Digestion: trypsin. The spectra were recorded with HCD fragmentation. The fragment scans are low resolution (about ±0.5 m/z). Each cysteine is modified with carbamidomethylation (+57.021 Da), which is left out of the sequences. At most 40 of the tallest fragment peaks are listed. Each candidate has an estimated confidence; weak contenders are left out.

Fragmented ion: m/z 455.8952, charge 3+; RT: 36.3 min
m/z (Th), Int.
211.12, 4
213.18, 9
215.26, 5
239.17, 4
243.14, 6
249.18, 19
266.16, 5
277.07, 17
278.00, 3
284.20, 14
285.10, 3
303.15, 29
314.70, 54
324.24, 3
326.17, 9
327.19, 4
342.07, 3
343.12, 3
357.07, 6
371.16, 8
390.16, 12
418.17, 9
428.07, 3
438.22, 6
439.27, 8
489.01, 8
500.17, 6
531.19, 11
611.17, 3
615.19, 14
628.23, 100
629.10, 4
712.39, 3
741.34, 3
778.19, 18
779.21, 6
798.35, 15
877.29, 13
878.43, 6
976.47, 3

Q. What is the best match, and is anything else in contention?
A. FELVVYDSEHK
Assignment confidence: 99%

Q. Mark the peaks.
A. 249.18 a2, 266.16 y2-H2O, 277.07 b2, 284.20 y2, 326.17 y8^3, 390.16 b3, 439.27 y7^2, 500.17 y4, 615.19 y5, 778.19 y6, 779.21 y6+i, 877.29 y7, 878.43 y7+i, 976.47 y8